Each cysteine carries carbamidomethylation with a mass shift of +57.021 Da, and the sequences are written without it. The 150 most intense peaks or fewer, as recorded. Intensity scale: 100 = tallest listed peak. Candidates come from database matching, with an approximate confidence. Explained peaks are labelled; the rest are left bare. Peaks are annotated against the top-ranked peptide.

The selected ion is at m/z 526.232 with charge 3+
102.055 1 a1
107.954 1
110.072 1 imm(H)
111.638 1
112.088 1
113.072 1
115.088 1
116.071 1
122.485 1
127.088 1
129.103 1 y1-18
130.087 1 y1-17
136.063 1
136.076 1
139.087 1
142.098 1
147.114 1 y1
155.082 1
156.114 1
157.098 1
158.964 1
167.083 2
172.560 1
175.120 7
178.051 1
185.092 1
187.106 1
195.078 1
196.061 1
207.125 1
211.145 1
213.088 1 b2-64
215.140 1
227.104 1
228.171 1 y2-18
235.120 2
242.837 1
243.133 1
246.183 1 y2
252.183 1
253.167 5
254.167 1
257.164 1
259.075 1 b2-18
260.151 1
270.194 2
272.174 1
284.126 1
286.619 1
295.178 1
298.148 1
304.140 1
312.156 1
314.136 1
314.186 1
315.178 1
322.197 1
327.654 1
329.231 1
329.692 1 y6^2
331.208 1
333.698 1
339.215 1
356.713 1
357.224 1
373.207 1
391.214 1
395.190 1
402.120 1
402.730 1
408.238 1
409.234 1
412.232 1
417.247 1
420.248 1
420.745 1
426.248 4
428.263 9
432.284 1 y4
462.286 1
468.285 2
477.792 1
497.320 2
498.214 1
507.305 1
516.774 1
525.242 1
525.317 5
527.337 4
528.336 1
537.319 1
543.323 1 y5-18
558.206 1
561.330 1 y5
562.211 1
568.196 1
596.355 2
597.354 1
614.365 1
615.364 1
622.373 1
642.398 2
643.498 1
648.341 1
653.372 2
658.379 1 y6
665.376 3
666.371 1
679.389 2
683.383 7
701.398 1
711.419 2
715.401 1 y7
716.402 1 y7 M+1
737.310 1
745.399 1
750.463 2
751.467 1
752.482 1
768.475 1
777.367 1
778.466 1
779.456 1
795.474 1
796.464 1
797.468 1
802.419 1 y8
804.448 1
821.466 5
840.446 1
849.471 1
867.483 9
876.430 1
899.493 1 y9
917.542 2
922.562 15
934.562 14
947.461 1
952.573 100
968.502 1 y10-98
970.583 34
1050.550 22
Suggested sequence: EM(ox)PHS(ph)PSGPESVVK [very low, 35%]; EM(ox)PHSPSGPES(ph)VVK [very low, 10%]; EM(ox)PHSPS(ph)GPESVVK [very low, 10%]
Positional isomers that this scan does not fully resolve.
Measured neutral mass: 1575.674 Da

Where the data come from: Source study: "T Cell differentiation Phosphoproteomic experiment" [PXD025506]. This sample is of Mus musculus origin. Sample conditions: strain: D10.G4.1 T cell line; material: CD4+ T cells; time: 10 min; medium: RPMI 1640 with 10% fetal bovine serum and IL-2; extract: Fe-NTA phosphopeptide enrichment of tryptic digest. Proteolysis: trypsin. Spectra were acquired on Q Exactive HF.